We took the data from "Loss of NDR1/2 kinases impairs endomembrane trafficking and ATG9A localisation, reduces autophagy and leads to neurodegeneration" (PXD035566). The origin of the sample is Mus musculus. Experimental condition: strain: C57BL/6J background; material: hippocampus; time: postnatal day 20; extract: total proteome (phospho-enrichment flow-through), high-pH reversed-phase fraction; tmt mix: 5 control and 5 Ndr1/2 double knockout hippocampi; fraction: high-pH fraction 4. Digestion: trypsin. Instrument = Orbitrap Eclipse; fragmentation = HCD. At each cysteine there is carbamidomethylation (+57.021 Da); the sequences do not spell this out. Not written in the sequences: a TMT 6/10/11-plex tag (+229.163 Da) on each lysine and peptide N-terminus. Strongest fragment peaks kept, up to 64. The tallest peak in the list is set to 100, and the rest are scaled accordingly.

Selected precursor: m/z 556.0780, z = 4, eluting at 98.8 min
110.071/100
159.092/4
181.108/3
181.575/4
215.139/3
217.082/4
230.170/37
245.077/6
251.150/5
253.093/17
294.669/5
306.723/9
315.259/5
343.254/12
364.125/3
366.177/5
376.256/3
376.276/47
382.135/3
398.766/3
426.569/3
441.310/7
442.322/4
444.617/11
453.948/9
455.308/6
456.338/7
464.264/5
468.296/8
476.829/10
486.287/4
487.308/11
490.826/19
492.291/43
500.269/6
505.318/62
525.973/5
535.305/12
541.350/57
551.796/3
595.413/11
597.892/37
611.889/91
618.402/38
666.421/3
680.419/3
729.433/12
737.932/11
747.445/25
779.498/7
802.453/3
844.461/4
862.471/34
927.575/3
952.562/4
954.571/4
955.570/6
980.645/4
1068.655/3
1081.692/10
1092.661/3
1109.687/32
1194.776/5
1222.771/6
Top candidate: LLRPSLAELHDELEK
P(correct): 0.99
PTMs: only the fixed ones | Molecular formula: C94[13C]8H171N23[15N]2O29 | Intensity explained: 78% | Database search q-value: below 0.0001 | Observed mass: 2220.283 Da
Identified fragments: 110.071: immonium H, 611.889: b(9)^2, 505.318: y(2), 376.276: y(1), 492.291: b(11)^3, 618.402: y(3), 230.170: whole tag, 862.471: y(5), 1109.687: b(8), 747.445: y(4), 490.826: b(7)^2, 253.093: internal HD, 343.254: b(1), 535.305: b(12)^3, 729.433: y(4)-H2O, 595.413: b(3)-NH3, 737.932: b(11)^2, 487.308: y(2)-H2O, 1081.692: a(8), 453.948: b(10)^3, 306.723: b(3)^2, 779.498: b(5)-NH3, 456.338: b(2), 245.077: internal DE, 500.269: y(6)^2, 455.308: b(6)^2, 1222.771: b(9), 251.150: internal LH, 315.259: a(1), 366.177: internal LHD, 1194.776: a(9), 217.082: internal DE-CO, 844.461: y(5)-H2O, 980.645: b(7), 680.419: b(10)^2, 802.453: b(12)^2, 364.125: internal HDE-H2O, 382.135: internal HDE, 1092.661: b(8)-NH3, 398.766: b(5)^2